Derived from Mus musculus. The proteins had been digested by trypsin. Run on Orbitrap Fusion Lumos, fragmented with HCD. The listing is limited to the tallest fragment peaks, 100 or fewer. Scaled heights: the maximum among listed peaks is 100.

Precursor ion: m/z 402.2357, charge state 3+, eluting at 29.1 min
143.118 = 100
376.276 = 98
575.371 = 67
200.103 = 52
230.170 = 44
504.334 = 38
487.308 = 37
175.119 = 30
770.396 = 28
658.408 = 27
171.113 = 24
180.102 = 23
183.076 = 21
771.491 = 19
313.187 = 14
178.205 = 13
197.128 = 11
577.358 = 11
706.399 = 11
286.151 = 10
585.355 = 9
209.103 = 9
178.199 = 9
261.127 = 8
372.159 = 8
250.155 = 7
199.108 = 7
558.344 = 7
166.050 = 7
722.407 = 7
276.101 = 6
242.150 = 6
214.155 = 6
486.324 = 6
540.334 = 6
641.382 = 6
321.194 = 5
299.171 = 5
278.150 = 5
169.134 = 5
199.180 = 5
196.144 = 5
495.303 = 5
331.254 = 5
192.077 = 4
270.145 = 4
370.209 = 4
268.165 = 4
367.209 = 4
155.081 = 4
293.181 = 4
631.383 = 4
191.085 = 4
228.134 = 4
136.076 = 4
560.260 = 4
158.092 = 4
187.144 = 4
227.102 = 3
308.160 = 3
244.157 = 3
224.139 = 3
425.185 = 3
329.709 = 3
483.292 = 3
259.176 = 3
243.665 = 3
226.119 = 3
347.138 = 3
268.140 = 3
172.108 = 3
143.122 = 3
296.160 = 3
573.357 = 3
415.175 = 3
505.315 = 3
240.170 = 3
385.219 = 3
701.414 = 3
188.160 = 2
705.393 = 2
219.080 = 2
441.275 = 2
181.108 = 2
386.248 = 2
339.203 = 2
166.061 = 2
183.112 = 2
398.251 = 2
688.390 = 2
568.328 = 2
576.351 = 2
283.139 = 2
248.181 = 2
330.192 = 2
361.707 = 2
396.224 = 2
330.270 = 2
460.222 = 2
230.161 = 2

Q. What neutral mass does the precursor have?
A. The neutral mass is 1203.685 Da, from (m/z − 1.00728) × 3.

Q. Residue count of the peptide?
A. 9 residues in total.

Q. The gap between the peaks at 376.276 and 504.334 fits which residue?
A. The difference is 128.058, which corresponds to glutamine (Q), residue mass 128.059.

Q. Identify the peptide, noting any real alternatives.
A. AVAQLM(+15.99)AQK(+229.16)
Match probability: 0.99

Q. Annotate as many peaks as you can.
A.
143.118,a2
376.276,y1
575.371,y3
200.103,int. AQ
230.170,cleaved tag
504.334,y2
487.308,y2-NH3
658.408,y4-CH4SO
171.113,b2
771.491,y5-CH4SO
313.187,int. AQL
261.127,int. LM(+15.99)
558.344,y3-NH3
722.407,y4
242.150,b3
214.155,a3
486.324,y2-H2O
299.171,int. VAQ
370.209,b4
191.085,int. M(+15.99)A-CO
244.157,y2-NH3²⁺
224.139,b3-H2O
329.709,y4-CH4SO²⁺
483.292,b5
347.138,int. M(+15.99)AQ
172.108,int. AQ-CO
219.080,int. M(+15.99)A
361.707,y4²⁺
460.222,int. AQLM(+15.99)

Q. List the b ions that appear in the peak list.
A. b2, b3, b4 and b5.

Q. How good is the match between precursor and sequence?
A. +0.4 ppm, based on a calculated m/z of 402.2356.